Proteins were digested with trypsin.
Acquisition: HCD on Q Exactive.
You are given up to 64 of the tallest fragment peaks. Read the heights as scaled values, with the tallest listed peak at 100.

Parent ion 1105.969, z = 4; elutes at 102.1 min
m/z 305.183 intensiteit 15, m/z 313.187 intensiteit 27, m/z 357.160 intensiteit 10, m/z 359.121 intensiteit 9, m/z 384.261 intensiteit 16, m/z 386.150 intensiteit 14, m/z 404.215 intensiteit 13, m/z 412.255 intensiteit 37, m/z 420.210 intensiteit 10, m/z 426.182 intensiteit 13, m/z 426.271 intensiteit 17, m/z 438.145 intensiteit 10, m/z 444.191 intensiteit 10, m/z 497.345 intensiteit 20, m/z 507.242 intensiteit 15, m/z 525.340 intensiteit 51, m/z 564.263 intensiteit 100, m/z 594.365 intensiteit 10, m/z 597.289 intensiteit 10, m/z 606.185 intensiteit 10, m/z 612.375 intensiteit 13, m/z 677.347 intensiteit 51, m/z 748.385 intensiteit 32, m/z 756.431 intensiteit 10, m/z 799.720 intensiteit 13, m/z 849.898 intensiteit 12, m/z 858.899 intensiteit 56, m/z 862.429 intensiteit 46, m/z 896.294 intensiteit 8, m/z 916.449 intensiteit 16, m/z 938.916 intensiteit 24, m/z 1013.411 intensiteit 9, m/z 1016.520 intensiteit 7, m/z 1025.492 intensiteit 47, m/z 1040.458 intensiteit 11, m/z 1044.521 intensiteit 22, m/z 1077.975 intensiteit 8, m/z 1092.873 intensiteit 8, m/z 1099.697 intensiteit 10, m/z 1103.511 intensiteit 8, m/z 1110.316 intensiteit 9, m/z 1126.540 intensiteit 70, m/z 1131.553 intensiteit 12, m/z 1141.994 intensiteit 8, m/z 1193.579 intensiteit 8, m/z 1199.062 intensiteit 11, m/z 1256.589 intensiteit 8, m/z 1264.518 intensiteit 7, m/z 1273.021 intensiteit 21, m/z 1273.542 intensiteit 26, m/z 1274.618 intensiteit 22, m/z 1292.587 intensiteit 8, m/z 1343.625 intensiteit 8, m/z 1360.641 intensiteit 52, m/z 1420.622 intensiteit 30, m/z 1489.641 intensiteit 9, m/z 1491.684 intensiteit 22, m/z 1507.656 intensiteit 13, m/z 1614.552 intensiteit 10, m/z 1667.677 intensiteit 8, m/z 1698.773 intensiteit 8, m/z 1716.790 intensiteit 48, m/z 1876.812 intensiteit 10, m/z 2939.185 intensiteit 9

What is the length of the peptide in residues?
It has 40 residues.

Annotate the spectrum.
y3 (305.183), y4 (420.210), y5 (507.242), y6 (564.263), y7 (677.347), y8 (748.385), y9 (862.429), y10 (1025.492), y11 (1126.540), y13 (1360.641), y14 (1491.684), y16 (1716.790), y16++ (858.899), y17 (1876.812), y17++ (938.916), y20++ (1141.994), b4 (313.187), b5 (412.255), b6 (525.340), b7 (612.375), b9 (756.431), b10 (916.449), b11 (1044.521), b12 (1131.553), b14 (1420.622), b15 (1507.656), b16 (1667.677), y12-NH3 (1256.589), y13-NH3 (1343.625), y16-H2O (1698.773), y16-H2O++ (849.898), b7-H2O (594.365), b15-H2O (1489.641), a5 (384.261), a6 (497.345), a11 (1016.520), int(PQM) (357.160), int(DQD) (359.121), int(C(cam)PQ) (386.150), int(NYC(cam)) (438.145), int(PQMS) (444.191)

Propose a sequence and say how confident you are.
VGVGVISGSC(cam)QSC(cam)ESC(cam)DQDLENYC(cam)PQMSFTYNAIGSDGTK - secure

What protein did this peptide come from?
Probable cinnamyl alcohol dehydrogenase 9 (CAD9, P42734), residues 94 to 133.

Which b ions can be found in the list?
b4, b5, b6, b7, b9, b10, b11, b12, b14, b15 and b16.

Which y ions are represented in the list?
y3, y4, y5, y6, y7, y8, y9, y10, y11, y13, y14, y16, y17 and y20.